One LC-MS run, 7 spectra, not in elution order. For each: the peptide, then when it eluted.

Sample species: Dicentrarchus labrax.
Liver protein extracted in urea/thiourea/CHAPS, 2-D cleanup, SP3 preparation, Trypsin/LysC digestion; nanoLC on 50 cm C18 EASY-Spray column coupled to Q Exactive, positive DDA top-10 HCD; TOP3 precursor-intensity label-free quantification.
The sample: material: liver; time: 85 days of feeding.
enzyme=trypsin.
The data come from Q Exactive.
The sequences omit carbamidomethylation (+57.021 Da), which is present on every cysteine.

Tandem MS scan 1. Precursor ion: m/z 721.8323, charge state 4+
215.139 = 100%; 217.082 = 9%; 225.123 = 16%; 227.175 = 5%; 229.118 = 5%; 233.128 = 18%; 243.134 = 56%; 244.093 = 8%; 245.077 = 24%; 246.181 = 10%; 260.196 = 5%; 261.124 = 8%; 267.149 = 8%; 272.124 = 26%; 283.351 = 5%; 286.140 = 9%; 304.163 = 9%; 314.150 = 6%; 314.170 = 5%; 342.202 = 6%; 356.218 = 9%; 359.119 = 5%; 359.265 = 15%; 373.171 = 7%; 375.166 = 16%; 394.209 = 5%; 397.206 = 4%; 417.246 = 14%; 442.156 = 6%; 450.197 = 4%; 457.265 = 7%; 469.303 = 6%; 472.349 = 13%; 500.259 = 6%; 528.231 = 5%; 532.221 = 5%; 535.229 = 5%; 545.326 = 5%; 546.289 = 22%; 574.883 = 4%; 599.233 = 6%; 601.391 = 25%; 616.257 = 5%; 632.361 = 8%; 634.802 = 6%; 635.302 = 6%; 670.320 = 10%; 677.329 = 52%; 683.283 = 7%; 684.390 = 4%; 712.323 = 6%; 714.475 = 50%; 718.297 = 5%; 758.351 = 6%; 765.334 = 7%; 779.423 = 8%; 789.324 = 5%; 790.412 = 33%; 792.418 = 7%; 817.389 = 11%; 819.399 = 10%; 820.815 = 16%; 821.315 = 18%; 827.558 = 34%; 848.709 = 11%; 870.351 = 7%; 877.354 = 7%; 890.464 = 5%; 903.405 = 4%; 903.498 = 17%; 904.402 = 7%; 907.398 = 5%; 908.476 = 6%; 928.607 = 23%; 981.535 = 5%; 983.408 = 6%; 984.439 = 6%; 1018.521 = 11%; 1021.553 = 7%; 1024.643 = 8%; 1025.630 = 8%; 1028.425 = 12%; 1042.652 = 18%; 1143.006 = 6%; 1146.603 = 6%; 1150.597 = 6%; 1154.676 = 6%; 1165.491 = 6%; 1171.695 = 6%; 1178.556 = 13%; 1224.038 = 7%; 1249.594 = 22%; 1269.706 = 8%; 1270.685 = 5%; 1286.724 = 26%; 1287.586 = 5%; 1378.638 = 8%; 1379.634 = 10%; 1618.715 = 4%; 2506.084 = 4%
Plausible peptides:
1) EIVPYNMAHNAEHEACDLLMEIER [99%]
Fragment annotation: a2 = 215.14 | b2-H2O = 225.12 | b2 = 243.13 | y2 = 304.16 | b3 = 342.20 | internal-PYN = 375.17 | y3 = 417.25 | y4 = 546.29 | y5 = 677.33 | y12^2 = 758.35 | y6 = 790.41 | y7 = 903.50 | y8 = 1018.52 | y9 = 1178.56 | y10 = 1249.59 | y11 = 1378.64 | y11 M+1 = 1379.63
Probably co-isolated: GVDENTIIEILVK, charge 2, m/z 721.91; its peaks: y2 = 246.18 | b3 = 272.12 | y3 = 359.27 | y4 = 472.35 | y5 = 601.39 | b6 = 616.26 | y6 = 714.48 | y7 = 827.56 | y8 = 928.61 | y9 = 1042.65 | y10 = 1171.70 | y11 = 1286.72
Retention time: 139.3 min

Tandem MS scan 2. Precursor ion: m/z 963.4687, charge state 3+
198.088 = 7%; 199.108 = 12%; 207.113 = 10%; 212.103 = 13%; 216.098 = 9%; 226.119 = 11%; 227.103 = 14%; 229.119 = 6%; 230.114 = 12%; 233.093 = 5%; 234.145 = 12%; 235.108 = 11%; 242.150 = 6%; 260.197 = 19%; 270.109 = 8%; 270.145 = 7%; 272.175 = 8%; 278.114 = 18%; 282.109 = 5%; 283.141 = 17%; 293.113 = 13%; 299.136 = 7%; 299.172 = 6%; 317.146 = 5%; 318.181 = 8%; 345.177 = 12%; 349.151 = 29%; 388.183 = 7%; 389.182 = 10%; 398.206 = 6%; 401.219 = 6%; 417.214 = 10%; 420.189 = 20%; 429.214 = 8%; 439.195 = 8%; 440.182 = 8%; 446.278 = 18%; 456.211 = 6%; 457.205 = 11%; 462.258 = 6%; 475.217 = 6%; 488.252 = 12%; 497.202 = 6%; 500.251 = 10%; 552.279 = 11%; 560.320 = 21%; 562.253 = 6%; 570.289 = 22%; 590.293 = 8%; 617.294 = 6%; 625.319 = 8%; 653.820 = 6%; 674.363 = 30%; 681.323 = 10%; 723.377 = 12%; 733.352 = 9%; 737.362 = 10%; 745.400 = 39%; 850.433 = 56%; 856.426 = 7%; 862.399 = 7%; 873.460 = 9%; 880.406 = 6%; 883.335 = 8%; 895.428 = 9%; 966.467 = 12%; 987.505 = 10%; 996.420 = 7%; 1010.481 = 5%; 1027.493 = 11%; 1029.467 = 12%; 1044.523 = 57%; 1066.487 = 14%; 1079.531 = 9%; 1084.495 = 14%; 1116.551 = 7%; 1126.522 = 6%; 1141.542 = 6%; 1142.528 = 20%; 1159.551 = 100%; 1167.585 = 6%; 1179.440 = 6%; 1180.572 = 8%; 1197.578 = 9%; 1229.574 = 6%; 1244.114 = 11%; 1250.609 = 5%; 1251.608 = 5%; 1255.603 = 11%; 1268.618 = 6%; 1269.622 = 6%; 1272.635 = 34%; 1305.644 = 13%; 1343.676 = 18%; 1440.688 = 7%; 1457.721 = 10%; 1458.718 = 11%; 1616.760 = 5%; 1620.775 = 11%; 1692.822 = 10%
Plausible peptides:
1) ATQSSLYEFGIAYNAIDGNQANNWIK [99%]
Fragment annotation: internal-QS-H2O = 198.09 | internal-AY-CO = 207.11 | internal-TQ-H2O = 212.10 | internal-QS = 216.10 | internal-ID = 229.12 | internal-TQ = 230.11 | internal-AY = 235.11 | internal-GIA = 242.15 | y2 = 260.20 | internal-YN = 278.11 | b3-H2O = 283.14 | internal-YE = 293.11 | internal-TQS-H2O = 299.14 | internal-NAI = 299.17 | internal-TQS = 317.15 | internal-FGI = 318.18 | internal-AYN = 349.15 | b4 = 388.18 | internal-AYNA = 420.19 | internal-YEF = 440.18 | y3 = 446.28 | b5-H2O = 457.21 | b5 = 475.22 | internal-YEFG = 497.20 | y4 = 560.32 | b6-H2O = 570.29 | y5 = 674.36 | b7-H2O = 733.35 | y6 = 745.40 | y7-NH3 = 856.43 | b8-H2O = 862.40 | y7 = 873.46 | b8 = 880.41 | y8 = 987.51 | y9 = 1044.52 | b10-H2O = 1066.49 | b10 = 1084.50 | y10-H2O = 1141.54 | y10-NH3 = 1142.53 | y10 = 1159.55 | b11 = 1197.58 | b12-H2O = 1250.61 | b12-H2O M+1 = 1251.61 | y11-NH3 = 1255.60 | b12 = 1268.62 | b12 M+1 = 1269.62 | y11 = 1272.64 | y12 = 1343.68 | y13-NH3 = 1440.69 | y13 = 1457.72 | y13 M+1 = 1458.72 | b15 = 1616.76 | y14 = 1620.78
Retention time: 139.5 min

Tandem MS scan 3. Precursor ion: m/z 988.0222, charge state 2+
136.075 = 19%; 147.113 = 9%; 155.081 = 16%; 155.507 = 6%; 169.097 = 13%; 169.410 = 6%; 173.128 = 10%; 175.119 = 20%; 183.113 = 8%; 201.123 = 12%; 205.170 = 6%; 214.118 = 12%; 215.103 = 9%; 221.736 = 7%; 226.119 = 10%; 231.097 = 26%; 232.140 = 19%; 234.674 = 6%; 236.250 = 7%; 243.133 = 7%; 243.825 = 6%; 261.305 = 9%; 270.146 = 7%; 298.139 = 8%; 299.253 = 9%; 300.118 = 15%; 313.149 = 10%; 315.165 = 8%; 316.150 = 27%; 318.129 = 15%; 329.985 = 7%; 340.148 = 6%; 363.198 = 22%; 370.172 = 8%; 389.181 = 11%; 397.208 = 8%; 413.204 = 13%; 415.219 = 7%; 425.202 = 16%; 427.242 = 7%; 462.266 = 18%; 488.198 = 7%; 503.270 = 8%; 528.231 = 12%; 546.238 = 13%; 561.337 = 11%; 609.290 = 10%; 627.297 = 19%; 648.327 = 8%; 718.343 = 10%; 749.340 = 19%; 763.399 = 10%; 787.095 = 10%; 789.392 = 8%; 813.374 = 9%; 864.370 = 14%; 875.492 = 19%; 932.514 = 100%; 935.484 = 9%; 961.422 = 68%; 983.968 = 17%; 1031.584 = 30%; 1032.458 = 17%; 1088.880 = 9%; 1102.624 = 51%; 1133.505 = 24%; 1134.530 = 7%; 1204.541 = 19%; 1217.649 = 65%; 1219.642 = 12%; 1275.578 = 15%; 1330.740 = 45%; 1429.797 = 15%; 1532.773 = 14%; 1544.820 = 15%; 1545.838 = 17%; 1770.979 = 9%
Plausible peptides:
1) TESIDVLDAVGSNIVVSTR [99%]
Fragment annotation: internal-SI-CO = 173.13 | y1 = 175.12 | internal-SI-H2O = 183.11 | internal-SI = 201.12 | internal-DV = 215.10 | b2 = 231.10 | internal-SID-H2O = 298.14 | b3-H2O = 300.12 | internal-SNI = 315.17 | internal-SID = 316.15 | b3 = 318.13 | y3 = 363.20 | b4-H2O = 413.20 | internal-SIDV = 415.22 | y4 = 462.27 | b5-H2O = 528.23 | b5 = 546.24 | y5 = 561.34 | b6-H2O = 627.30 | y8 = 875.49 | y9 = 932.51 | y10 = 1031.58 | y11 = 1102.62 | y12 = 1217.65 | y13 = 1330.74 | y14 = 1429.80 | y15 = 1544.82
Retention time: 127.2 min

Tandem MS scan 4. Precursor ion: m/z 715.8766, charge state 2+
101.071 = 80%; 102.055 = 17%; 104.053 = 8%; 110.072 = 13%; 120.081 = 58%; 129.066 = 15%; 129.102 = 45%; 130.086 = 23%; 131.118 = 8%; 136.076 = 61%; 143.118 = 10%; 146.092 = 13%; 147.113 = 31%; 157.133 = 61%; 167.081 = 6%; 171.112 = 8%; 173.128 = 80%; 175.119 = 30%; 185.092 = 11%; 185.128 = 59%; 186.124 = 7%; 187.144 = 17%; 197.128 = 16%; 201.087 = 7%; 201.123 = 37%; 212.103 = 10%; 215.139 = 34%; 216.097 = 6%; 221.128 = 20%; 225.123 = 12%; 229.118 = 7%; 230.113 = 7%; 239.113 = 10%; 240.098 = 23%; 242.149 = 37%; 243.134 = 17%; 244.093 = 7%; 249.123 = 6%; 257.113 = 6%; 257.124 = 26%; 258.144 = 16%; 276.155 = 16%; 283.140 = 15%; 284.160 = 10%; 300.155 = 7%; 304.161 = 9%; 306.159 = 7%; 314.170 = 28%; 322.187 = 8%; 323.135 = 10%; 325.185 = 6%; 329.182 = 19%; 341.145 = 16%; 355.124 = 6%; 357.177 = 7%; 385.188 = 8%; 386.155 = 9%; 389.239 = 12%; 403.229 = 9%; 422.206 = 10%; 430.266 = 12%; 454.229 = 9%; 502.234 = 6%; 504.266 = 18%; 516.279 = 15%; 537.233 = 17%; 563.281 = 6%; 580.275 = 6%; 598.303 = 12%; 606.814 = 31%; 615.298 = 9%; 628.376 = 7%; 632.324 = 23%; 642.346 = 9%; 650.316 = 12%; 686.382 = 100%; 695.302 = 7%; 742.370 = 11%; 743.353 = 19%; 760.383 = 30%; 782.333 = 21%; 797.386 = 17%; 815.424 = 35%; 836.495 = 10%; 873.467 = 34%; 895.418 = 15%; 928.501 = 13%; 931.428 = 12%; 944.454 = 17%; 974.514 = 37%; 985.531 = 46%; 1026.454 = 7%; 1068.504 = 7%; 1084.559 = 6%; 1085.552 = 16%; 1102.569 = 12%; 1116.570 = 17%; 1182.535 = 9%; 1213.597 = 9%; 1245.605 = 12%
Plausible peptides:
1) SLQQTLQQDLEK [99%]
Fragment annotation: imm(Q) = 101.07 | imm(E) = 102.06 | y1-H2O = 129.10 | y1-NH3 = 130.09 | y1 = 147.11 | a2 = 173.13 | b2 = 201.12 | y2-H2O = 258.14 | y2 = 276.16 | b3 = 329.18 | internal-QDL = 357.18 | y3 = 389.24 | y4 = 504.27 | y10-H2O^2 = 606.81 | y5-NH3 = 615.30 | y5 = 632.32 | y6-H2O = 742.37 | y6-NH3 = 743.35 | y6 = 760.38 | y7 = 873.47 | y8 = 974.51 | y9-H2O = 1084.56 | y9-NH3 = 1085.55 | y9 = 1102.57 | y10-NH3 = 1213.60
Retention time: 82.3 min

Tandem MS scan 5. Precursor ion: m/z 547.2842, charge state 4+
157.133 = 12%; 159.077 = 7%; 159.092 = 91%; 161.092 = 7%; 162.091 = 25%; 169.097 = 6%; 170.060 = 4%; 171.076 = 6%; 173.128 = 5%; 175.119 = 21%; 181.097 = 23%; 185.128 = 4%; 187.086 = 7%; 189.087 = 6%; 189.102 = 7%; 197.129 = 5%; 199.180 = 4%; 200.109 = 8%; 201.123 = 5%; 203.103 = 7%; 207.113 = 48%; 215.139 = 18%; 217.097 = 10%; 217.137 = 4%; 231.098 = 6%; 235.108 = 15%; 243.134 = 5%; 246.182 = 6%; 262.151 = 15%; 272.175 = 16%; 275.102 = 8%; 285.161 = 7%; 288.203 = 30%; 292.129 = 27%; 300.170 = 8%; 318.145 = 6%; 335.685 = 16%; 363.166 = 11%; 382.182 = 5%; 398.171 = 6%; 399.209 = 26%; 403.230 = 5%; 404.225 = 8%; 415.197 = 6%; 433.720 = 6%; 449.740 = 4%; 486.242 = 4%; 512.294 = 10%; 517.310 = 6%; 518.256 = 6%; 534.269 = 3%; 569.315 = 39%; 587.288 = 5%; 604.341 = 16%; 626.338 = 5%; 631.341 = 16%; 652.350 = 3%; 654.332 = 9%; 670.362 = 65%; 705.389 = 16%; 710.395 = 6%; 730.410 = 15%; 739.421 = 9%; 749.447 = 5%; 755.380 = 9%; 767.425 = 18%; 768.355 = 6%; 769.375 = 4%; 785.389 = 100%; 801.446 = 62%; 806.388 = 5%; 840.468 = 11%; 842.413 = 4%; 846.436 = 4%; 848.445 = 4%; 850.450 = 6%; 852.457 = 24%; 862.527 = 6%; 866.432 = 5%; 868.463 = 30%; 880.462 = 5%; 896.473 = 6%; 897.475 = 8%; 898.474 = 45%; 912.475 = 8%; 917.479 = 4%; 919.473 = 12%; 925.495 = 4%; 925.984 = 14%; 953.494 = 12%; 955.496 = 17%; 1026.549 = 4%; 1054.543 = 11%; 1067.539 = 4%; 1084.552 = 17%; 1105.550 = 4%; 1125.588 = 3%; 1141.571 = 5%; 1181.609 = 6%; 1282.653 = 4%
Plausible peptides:
1) FSTGGTNRPAIWIDTGIHSR [99%]
Fragment annotation: internal-AI-CO = 157.13 | internal-TG = 159.08 | imm(W) = 159.09 | internal-ST-CO = 161.09 | internal-PA = 169.10 | internal-ST-H2O = 171.08 | y1 = 175.12 | internal-AI = 185.13 | internal-ST = 189.09 | y3^2 = 200.11 | a2 = 207.11 | b2-H2O = 217.10 | b2 = 235.11 | y2 = 262.15 | internal-IW-CO = 272.18 | y5^2 = 285.16 | internal-IW = 300.17 | b3-H2O = 318.15 | y6^2 = 335.69 | y3-NH3 = 382.18 | y3 = 399.21 | internal-WID = 415.20 | y8^2 = 449.74 | b10-H2O^2 = 486.24 | y4 = 512.29 | y9-NH3^2 = 534.27 | y5 = 569.32 | y6-H2O = 652.35 | y6 = 670.36 | y7 = 785.39 | y8-H2O = 880.46 | y16^2 = 897.48 | y8 = 898.47 | y17-NH3^2 = 917.48 | y17^2 = 925.98 | y9 = 1084.55
Retention time: 68.2 min

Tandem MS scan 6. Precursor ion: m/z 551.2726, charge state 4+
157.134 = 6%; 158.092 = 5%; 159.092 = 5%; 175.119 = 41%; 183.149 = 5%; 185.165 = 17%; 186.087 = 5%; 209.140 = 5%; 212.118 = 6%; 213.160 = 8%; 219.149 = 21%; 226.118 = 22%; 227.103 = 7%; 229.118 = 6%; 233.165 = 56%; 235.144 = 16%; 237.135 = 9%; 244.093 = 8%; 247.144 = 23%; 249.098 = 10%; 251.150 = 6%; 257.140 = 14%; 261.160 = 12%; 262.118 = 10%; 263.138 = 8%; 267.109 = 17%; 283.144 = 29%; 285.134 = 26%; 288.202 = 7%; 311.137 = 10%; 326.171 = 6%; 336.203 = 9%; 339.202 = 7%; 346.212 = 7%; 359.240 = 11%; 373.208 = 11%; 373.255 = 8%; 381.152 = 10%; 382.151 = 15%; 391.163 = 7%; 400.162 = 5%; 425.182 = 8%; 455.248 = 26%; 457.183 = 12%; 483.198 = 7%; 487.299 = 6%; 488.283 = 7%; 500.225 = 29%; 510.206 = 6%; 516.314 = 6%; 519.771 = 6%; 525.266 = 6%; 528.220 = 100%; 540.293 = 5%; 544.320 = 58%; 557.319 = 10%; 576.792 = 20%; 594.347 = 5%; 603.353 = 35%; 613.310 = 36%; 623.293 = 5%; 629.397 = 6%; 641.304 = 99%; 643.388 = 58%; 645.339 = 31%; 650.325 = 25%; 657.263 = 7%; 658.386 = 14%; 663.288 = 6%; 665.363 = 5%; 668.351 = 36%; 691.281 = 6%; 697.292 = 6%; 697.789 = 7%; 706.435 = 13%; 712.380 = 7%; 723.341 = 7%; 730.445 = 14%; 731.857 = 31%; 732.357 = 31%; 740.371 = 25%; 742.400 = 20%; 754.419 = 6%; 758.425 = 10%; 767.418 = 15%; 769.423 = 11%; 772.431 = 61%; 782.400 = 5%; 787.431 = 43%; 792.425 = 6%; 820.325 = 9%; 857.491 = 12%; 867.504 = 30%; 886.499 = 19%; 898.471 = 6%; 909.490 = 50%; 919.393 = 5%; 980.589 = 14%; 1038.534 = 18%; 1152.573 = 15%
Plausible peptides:
1) HFDGALVYFNEHEVGQAIR [99%]
Fragment annotation: y1-NH3 = 158.09 | y1 = 175.12 | internal-LV-CO = 185.17 | internal-GQ = 186.09 | internal-LV = 213.16 | internal-EV = 229.12 | internal-VY-CO = 235.14 | internal-NE = 244.09 | internal-EH-H2O = 249.10 | a2 = 257.14 | internal-FN = 262.12 | internal-VY = 263.14 | internal-EH = 267.11 | internal-YF-CO = 283.14 | b2 = 285.13 | y2 = 288.20 | internal-YF = 311.14 | y3 = 359.24 | internal-NEH = 381.15 | b3-H2O = 382.15 | internal-FNE = 391.16 | b3 = 400.16 | internal-YFN = 425.18 | y8^2 = 455.25 | b4 = 457.18 | y4 = 487.30 | a5 = 500.23 | b5-H2O = 510.21 | y9^2 = 519.77 | b5 = 528.22 | y5 = 544.32 | y10^2 = 576.79 | a6 = 613.31 | b6-H2O = 623.29 | b6 = 641.30 | y6 = 643.39 | y11^2 = 650.33 | a7 = 712.38 | y12-NH3^2 = 723.34 | y12^2 = 731.86 | y12^2 M+1 = 732.36 | b7 = 740.37 | y7-H2O = 754.42 | y7 = 772.43 | y8 = 909.49 | y9 = 1038.53 | y10 = 1152.57
Retention time: 88.6 min

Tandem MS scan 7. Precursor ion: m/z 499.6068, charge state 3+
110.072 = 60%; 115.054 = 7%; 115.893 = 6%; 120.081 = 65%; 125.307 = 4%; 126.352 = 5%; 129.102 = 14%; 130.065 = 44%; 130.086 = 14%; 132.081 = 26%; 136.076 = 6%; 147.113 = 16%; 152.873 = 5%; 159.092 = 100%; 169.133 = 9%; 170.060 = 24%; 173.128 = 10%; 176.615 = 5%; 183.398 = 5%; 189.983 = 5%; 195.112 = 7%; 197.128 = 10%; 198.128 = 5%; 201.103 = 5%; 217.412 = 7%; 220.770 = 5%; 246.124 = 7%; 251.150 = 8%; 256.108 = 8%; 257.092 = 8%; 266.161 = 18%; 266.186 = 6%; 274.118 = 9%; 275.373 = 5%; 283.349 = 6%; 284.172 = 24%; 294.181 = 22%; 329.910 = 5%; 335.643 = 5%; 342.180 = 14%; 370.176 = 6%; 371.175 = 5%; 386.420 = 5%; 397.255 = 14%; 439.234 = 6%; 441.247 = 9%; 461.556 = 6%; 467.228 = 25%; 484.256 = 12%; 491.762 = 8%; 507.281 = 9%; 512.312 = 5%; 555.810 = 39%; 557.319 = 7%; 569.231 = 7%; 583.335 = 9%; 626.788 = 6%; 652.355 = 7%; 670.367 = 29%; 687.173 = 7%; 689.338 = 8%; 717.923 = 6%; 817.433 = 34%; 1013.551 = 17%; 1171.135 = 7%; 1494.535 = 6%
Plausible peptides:
1) WSIPPVFSWLHK [99%]
Fragment annotation: imm(H) = 110.07 | imm(F) = 120.08 | y1-H2O = 129.10 | y1-NH3 = 130.09 | y1 = 147.11 | imm(W) = 159.09 | internal-PV-CO = 169.13 | internal-PP = 195.11 | internal-PV = 197.13 | a2 = 246.12 | internal-LH = 251.15 | b2-H2O = 256.11 | y2-H2O = 266.16 | b2 = 274.12 | y2 = 284.17 | internal-PPV = 294.18 | y3 = 397.26 | internal-PPVF = 441.25 | b4 = 484.26 | y8^2 = 507.28 | y9^2 = 555.81 | y4 = 583.34 | y5-H2O = 652.36 | y5 = 670.37 | y6 = 817.43 | y8 = 1013.55
Retention time: 139.4 min